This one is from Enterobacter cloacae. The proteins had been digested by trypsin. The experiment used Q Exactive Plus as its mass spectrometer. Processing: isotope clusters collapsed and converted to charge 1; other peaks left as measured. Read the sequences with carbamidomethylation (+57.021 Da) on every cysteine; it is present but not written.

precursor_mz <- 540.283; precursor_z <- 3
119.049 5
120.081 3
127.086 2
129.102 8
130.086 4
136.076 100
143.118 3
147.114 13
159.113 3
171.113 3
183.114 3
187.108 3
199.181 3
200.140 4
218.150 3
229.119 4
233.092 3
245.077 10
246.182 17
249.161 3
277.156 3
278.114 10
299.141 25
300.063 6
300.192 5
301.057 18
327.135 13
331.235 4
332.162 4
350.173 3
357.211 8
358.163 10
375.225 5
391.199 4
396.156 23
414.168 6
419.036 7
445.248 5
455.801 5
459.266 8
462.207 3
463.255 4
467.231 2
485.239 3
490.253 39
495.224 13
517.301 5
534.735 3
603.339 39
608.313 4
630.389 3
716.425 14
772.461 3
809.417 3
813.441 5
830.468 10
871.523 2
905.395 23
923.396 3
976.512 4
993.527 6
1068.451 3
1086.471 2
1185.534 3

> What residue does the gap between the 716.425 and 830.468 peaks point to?
Peak-to-peak difference 114.043; matches asparagine (N), residue mass 114.043.

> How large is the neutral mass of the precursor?
It is 1617.827 Da, since (m/z − 1.00728) × 3 gives that value.

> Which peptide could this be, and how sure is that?
  YYSVIYNLIDEVK (prob. 0.99)

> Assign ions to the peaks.
y1 147.114, y2 246.182, y3 375.225, y4 490.253, y5 603.339, y6 716.425, y7 830.468, y8 993.527, b2 327.135, b3 414.168, y1-H2O 129.102, y1-NH3 130.086, y3-H2O 357.211, y7-NH3 813.441, y8-NH3 976.512, b3-H2O 396.156, b4-H2O 495.224, b5-H2O 608.313, a2 299.141, internal-SV-CO 159.113, internal-SV 187.108, internal-ID 229.119, internal-DE 245.077, internal-IY-CO 249.161, internal-IY 277.156, internal-YN 278.114, internal-SVI 300.192, internal-YSV-H2O 332.162, internal-YSV 350.173, internal-IDE 358.163, internal-IYN 391.199, internal-YSVI 463.255, imm Y 136.076

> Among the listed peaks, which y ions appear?
y1, y2, y3, y4, y5, y6, y7 and y8.

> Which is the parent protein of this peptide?
Translation initiation factor IF-2 (infB, Q9ZF25), residues 774 to 786; the same sequence is also encoded elsewhere (other genes: 1).

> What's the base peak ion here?
At m/z 136.076 the ion is imm Y, which denotes the immonium ion of tyrosine.

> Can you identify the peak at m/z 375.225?
m/z 375.225 is due to y3, that is, the last 3 residues (EVK), charge 1+.